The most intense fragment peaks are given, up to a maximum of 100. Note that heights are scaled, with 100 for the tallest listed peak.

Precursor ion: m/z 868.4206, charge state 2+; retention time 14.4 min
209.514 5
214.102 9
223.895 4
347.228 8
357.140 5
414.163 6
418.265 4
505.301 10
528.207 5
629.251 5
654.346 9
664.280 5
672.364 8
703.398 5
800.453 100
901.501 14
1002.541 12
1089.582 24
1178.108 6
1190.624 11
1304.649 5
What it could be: {"SATDGNTSTTPPTSAK(lac)K": 0.75, "something unlisted": 0.25}
Observed mass: 1734.827 Da
Fragment annotation:
mz,ion
347.228,y_2
418.265,y_3
505.301,y_4
703.398,y_6
800.453,y_7
901.501,y_8
1002.541,y_9
1089.582,y_10
1190.624,y_11
1304.649,y_12
357.140,b_4-H2O
414.163,b_5-H2O
528.207,b_6-H2O
629.251,b_7-H2O
654.346,PPTSAK(lac) internal

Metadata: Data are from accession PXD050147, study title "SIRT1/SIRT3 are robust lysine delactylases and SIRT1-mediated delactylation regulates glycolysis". The analysed material came from Homo sapiens. HepG2 cell lysates were digested in solution with trypsin. Peptides were enriched with pan anti-Kla or pan anti-Kac antibody beads in NETN buffer, eluted with 0.1% TFA, and analysed label-free on a Q Exactive HF. Recorded for this sample: strain: HepG2; material: cells; health: hepatoblastoma; genotype: SIRT1 knockout; extract: lysine lactylation peptide enrichment (pan anti-Kla). Peptides were produced with trypsin as the protease. Instrument: Q Exactive HF (fragmentation by HCD).